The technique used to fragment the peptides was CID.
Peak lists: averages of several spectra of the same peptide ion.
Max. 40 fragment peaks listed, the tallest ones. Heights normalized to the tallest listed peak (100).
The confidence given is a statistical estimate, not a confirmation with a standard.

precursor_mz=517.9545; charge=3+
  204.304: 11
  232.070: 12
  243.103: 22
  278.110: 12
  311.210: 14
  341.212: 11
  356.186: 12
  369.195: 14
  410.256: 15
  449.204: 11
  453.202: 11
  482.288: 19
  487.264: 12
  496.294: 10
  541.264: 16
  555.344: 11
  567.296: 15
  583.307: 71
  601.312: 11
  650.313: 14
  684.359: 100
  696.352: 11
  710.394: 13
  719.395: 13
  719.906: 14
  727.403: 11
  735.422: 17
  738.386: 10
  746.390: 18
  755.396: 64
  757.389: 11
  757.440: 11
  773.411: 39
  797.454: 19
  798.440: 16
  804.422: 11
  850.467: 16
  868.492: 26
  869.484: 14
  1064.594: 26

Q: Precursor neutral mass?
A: Mass (neutral) 1550.842 Da, computed as (m/z − 1.00728) × 3.

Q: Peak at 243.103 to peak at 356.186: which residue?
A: The interval measures 113.083 and matches leucine or isoleucine (L/I), residue mass 113.084.

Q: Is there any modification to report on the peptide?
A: No modification to report.

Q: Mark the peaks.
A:
| m/z | ion |
|---|---|
| 243.103 | y2 +SH |
| 356.186 | y3 +L |
| 583.307 | y6 +GAV |
| 797.454 | y8 +LT |
| 1064.594 | y11 +PVA |
| 719.395 | y15++ |
| 684.359 | b7 |
| 755.396 | b8 +A |
| 868.492 | b9 +L |
| 710.394 | y15-H2O++ |
| 567.296 | b6-H2O |
| 738.386 | b8-NH3 |
| 369.195 | b8-H2O++ |
| 850.467 | b9-H2O |
| 727.403 | a8 |
| 341.212 | internal GAVL |
| 482.288 | internal PVALT |
| 719.906 | y15++ iso1 |
| 869.484 | b9 iso1 |

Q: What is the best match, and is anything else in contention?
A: NTGSKPVALTGAVLSH (99%)